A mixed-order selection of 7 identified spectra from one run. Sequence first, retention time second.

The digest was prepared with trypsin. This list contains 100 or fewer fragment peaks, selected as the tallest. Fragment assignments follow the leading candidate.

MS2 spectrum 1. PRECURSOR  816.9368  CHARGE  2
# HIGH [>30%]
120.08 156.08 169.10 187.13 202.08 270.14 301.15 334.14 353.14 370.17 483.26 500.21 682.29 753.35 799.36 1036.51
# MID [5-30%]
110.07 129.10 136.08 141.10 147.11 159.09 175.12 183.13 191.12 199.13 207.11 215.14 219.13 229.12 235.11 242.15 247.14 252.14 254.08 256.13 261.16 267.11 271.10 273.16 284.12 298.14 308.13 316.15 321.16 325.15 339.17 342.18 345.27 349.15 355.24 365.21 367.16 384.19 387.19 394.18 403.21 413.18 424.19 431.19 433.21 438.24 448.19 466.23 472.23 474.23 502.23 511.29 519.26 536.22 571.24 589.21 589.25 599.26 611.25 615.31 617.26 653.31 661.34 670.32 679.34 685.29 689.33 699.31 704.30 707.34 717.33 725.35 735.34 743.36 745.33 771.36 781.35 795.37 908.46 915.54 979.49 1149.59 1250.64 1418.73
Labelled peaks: 110.07 is immonium H; 136.08 is immonium Y; 215.14 is b2; 267.11 is y2-H2O; 448.19 is y3; 611.25 is y4; 661.34 is y12^2; 682.29 is y5; 795.37 is y6; 908.46 is y7; 979.49 is y8; 1036.51 is y9; 1149.59 is y10; 1250.64 is y11; 1418.73 is y13
Possible peptides:
1. ITPATLGALIAYYEH: near certain, 99%
Elution time: 73.9 minutes

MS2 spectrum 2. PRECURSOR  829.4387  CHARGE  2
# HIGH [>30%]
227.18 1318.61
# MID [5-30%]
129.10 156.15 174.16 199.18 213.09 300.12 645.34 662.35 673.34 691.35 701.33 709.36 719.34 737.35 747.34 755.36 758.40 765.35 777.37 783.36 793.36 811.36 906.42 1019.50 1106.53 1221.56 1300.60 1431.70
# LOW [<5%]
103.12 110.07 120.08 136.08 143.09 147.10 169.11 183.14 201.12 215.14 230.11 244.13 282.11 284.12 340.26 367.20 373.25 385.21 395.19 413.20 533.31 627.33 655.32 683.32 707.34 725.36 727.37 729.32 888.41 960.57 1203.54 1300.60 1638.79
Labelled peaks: 213.09 is int PD; 227.18 is b2; 340.26 is b3; 413.20 is int LPDS; 533.31 is y5; 662.35 is y6; 707.34 is y13-H2O^2; 777.37 is y7; 888.41 is y8-H2O; 906.42 is y8; 1019.50 is y9; 1106.53 is y10; 1203.54 is y11-H2O; 1221.56 is y11; 1300.60 is y12-H2O; 1318.61 is y12; 1431.70 is y13
Possible peptides:
1. ILLPDSIEDESTGLR: near certain, 99%
Elution time: 46.2 minutes

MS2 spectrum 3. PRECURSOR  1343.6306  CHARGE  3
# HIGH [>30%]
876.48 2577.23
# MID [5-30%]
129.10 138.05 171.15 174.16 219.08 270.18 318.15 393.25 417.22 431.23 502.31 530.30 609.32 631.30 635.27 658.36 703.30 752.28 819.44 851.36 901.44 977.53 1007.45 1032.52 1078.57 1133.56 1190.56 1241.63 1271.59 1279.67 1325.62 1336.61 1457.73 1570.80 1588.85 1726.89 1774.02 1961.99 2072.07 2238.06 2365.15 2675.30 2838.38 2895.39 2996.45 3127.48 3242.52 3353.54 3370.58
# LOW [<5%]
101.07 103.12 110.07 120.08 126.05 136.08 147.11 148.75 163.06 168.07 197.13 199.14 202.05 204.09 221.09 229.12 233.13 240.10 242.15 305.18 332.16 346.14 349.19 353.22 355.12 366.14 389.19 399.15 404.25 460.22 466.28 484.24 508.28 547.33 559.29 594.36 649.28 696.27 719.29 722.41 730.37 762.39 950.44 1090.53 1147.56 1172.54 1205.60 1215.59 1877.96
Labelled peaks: 101.07 is immonium Q; 110.07 is immonium H; 120.08 is immonium F; 129.10 is y1-H2O; 136.08 is immonium Y; 147.11 is y1; 171.15 is a2; 197.13 is y3^2; 199.14 is b2; 219.08 is int AM(ox); 221.09 is int GY; 242.15 is int LQ; 270.18 is b3; 318.15 is int VAM(ox); 332.16 is int AM(ox)L; 353.22 is b4-CH4SO; 389.19 is int M(ox)LQ; 393.25 is y3; 399.15 is int PDAD; 417.22 is b4; 431.23 is int VAM(ox)L; 460.22 is int AM(ox)LQ; 484.24 is int PGLTD; 502.31 is a5; 508.28 is y4; 530.30 is b5; 594.36 is b6-CH4SO; 609.32 is y5; 658.36 is b6; 722.41 is y6; 876.48 is y8; 901.44 is b8; 977.53 is y9; 1078.57 is y10; 1147.56 is y21^2; 1172.54 is b11-H2O; 1190.56 is b11; 1241.63 is y11; 1336.61 is b12-NH3; 1457.73 is y13; 1570.80 is y14; 1726.89 is y16; 2365.15 is y22; 2577.23 is y24; 3353.54 is y31-H2O
Possible peptides:
1. VVAM(ox)LQQDMTGYVPDADSEHVGVITDYTTPGLTDFVK: very likely, 90%
Elution time: 62.1 minutes

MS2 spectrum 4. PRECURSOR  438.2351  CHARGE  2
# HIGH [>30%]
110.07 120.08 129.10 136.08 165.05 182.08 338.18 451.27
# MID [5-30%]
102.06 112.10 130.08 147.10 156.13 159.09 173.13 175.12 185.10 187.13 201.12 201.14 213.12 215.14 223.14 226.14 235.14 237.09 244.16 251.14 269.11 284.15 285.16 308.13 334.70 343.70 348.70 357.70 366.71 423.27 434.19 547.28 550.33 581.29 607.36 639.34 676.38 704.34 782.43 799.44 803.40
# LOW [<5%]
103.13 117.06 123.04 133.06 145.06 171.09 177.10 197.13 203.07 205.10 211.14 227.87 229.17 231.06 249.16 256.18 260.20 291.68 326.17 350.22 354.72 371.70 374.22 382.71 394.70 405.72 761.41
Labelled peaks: 110.07 is immonium H; 136.08 is immonium Y; 145.06 is int GS; 173.13 is a2; 182.08 is y1; 201.12 is b2; 226.14 is b4^2; 269.11 is y2; 308.13 is y3-H2O; 338.18 is b3; 350.22 is int HIV; 423.27 is a4; 451.27 is b4; 550.33 is b5; 607.36 is b6; 676.38 is b7-H2O
Possible peptides:
1. SIHIVGSY: near certain, 98%
Elution time: 23.5 minutes

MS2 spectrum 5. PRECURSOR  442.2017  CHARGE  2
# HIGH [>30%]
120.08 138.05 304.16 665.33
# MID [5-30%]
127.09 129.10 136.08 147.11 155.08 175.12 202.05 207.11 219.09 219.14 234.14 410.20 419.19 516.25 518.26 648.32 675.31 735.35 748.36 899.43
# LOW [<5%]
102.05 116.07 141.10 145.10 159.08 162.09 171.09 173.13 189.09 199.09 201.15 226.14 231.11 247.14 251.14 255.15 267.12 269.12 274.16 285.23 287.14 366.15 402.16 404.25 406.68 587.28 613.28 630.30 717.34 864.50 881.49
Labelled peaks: 102.05 is immonium E; 120.08 is immonium F; 155.08 is b2-CH4SO; 175.12 is y1; 247.14 is int FV; 304.16 is y2; 366.15 is b3; 402.16 is y3-NH3; 406.68 is y6^2; 410.20 is prec-CH4SO^2; 419.19 is y3; 516.25 is b5-CH4SO; 518.26 is y4; 665.33 is y5; 748.36 is y6-CH4SO
Possible peptides:
1. AM(ox)FVDER: near certain, 99%
Elution time: 6.4 minutes

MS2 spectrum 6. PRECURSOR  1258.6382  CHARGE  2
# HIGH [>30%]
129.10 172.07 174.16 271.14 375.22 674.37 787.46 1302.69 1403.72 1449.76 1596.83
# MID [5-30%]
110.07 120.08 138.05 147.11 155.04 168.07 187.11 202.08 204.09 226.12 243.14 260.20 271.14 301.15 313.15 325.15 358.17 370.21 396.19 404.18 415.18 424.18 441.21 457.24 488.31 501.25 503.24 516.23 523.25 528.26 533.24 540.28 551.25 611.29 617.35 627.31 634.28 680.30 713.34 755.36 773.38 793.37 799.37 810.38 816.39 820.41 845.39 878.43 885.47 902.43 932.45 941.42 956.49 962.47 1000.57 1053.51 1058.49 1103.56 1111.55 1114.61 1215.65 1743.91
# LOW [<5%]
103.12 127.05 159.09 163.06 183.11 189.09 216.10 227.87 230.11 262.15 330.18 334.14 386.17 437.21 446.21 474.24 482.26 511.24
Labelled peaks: 120.08 is immonium F; 129.10 is y1-H2O; 147.11 is y1; 155.04 is b2-NH3; 172.07 is b2; 187.11 is int VS; 189.09 is int ST; 216.10 is int TN; 243.14 is a3; 260.20 is y2; 271.14 is b3; 370.21 is b4; 375.22 is y3; 404.18 is int STNT; 415.18 is int GEID; 457.24 is b5; 488.31 is y4; 540.28 is b6-H2O; 617.35 is y5; 674.37 is y6; 773.38 is b8; 787.46 is y7; 902.43 is b9-H2O; 1000.57 is y9; 1114.61 is y10; 1215.65 is y11; 1302.69 is y12; 1449.76 is y13; 1596.83 is y14; 1743.91 is y15
Possible peptides:
1. GNVVSTNTFFFSTNNVIGEIDIK: near certain, 99%
Elution time: 74.5 minutes

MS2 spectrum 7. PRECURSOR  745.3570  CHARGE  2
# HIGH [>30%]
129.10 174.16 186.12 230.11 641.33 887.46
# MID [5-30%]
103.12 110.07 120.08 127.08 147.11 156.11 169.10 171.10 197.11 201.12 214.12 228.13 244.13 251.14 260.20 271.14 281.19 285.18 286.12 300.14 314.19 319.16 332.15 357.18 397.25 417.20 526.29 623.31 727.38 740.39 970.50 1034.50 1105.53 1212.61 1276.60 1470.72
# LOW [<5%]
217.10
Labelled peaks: 110.07 is immonium H; 120.08 is immonium F; 129.10 is y1-H2O; 186.12 is a2; 214.12 is b2; 260.20 is y2; 271.14 is b3; 397.25 is y3; 526.29 is y4; 623.31 is y5-H2O; 641.33 is y5; 740.39 is y6; 887.46 is y7; 970.50 is y8-CH4SO; 1034.50 is y8; 1105.53 is y9; 1212.61 is y11-CH4SO; 1276.60 is y11
Possible peptides:
1. NVGNAM(ox)FVDEHLK: near certain, 99%
Elution time: 15.0 minutes